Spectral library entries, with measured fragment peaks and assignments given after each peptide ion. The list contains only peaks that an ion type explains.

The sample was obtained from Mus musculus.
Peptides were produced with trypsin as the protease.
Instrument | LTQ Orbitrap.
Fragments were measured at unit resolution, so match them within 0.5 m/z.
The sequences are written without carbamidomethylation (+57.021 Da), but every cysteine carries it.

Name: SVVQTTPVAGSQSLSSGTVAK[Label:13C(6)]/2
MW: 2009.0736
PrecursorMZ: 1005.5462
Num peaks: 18
598.2 59 b6-H2O
616.3 70 b6
768.4 36 y8
812.3 33 b8
863.4 123 y18 2+
865.4 75 b9-H2O
996.5 85 parent-H2O 2+
1070.4 36 y11
1127.5 265 y12
1128.5 74 y12 iso1
1198.5 180 y13
1199.4 80 y13 iso1
1355.6 63 b14
1376.5 53 y15-H2O
1394.6 999 y15
1395.5 507 y15 iso1
1495.6 101 y16
1496.7 60 y16 iso1
Estimated probability: 0.99

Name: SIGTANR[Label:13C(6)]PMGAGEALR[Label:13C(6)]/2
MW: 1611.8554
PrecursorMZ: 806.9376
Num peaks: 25
365.3 256 y3
551.3 70 y5
560.3 91 b12 2+
679.4 118 y7
689.3 108 b7-NH3
706.2 285 b7
707.3 120 b7 iso1
798.0 967 parent-H2O 2+
889.4 65 y9-H2O
906.3 72 a9
907.4 999 y9
908.5 236 y9 iso1
934.4 53 b9
991.3 66 b10
1062.6 87 b11
1119.5 48 b12
1166.5 107 y11-NH3
1237.5 86 y12-NH3
1248.5 388 b13
1249.5 150 b13 iso1
1319.6 105 b14
1320.6 47 b14 iso1
1404.6 180 a15
1432.5 290 b15
1433.6 112 b15 iso1
Estimated probability: 0.99

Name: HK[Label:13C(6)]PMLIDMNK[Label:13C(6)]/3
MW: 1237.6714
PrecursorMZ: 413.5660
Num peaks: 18
267.1 55 y2
307.2 363 b5 2+
313.7 153 y5 2+
363.9 427 b6 2+
381.1 82 y3-NH3
398.3 549 y3
399.3 55 y3 iso1
421.1 108 b7 2+
477.7 809 b8-H2O 2+
500.1 103 b4
513.2 999 y4
514.2 200 y4 iso1
544.2 125 b9 2+
613.1 259 b5
614.3 82 b5 iso1
626.2 639 y5
627.3 128 y5 iso1
739.2 81 y6
Estimated probability: 0.99